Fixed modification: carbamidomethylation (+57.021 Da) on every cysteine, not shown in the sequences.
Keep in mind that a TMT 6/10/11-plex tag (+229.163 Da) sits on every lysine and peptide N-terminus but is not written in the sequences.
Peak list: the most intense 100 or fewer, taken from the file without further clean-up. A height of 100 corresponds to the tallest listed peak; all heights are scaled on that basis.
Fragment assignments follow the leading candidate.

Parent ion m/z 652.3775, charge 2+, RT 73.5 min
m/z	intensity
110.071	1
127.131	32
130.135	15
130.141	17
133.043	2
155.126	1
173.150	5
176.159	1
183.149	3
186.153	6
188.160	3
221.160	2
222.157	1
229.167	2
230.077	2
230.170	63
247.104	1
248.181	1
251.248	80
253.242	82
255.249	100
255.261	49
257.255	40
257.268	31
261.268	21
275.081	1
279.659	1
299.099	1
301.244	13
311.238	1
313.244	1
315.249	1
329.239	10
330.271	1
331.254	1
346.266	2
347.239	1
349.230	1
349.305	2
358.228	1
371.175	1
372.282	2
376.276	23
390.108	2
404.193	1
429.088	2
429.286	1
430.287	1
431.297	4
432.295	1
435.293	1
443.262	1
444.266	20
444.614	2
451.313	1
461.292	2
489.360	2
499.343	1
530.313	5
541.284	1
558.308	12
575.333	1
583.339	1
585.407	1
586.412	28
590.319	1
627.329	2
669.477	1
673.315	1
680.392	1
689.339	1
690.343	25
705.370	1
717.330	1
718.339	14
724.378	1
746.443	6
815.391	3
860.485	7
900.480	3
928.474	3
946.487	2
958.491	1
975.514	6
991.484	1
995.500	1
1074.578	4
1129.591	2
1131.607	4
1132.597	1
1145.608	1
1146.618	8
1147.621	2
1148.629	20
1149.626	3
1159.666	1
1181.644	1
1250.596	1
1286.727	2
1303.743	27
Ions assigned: 230.17: cleaved tag, 127.13: tag reporter, 586.41: y_3+, 1303.74: precursor+, 690.34: a_4+, 376.28: y_1+, 444.27: b_2+, 130.14: tag reporter, 130.14: tag reporter, 718.34: b_4+, 301.24: a_1+, 558.31: b_3+, 329.24: b_1+, 860.49: y_5+, 975.51: y_6+, 746.44: y_4+, 530.31: a_3+, 815.39: b_5+, 928.47: b_6+, 900.48: a_6+, 489.36: y_2+, 133.04: imm C(cam), 958.49: y_6-NH3+, 541.28: b_3-NH3+
Call: VDNCPIK, 99%
Molecular formula: C51[13C]8H100N12[15N]2O16S
Monoisotopic mass: 1302.7372 Da
Error: +2.5 ppm
Bond coverage: 6 of 6
Order taken from the database: none

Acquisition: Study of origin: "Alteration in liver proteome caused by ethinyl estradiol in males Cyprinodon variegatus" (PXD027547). The material is from Cyprinodon variegatus. The sample: run type: fraction series; material: liver; sex: male; TMT mix: 5 ethinyl estradiol 100 ng/L pools and 5 solvent control (DMSO) pools; time: 7 days exposure. Digest: trypsin. MS instrument: LTQ Orbitrap Elite.